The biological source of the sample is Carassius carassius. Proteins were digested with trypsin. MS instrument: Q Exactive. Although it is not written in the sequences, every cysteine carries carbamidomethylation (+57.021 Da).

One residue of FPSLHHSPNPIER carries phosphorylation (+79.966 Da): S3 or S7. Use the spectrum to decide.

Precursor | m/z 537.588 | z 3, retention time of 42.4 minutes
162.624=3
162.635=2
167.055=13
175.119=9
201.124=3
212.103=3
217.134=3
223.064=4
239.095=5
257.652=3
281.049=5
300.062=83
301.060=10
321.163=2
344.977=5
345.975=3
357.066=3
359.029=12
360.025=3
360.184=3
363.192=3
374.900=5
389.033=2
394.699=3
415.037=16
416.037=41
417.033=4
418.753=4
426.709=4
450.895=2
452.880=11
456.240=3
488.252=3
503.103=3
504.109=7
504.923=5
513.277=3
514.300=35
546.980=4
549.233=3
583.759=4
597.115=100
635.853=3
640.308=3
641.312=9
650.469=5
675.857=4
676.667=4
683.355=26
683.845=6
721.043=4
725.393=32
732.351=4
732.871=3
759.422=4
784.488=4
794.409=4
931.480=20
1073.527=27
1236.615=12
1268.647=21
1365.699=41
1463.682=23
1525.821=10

The modification must be on S7, not on S3, to fit b6²⁺ at 360.184, y9²⁺ at 583.759 and y10²⁺ at 640.308. Position of the modification: S7. Written out: FPSLHHS[+79.9663]PNPIER.

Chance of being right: 0.99
Peak assignments: y1 = 175.12, a2 = 217.13, y4²⁺ = 257.65, b6²⁺ = 360.18, b7-H3PO4²⁺ = 394.70, prec-H3PO4³⁺ = 504.92, y4 = 514.30, b9²⁺ = 549.23, y9²⁺ = 583.76, y10²⁺ = 640.31, y12-H3PO4²⁺ = 683.36, y6 = 725.39, y12²⁺ = 732.35, y7-H3PO4 = 794.41, y8-H3PO4 = 931.48, y11-H3PO4 = 1268.65, y12-H3PO4 = 1365.70, y12 = 1463.68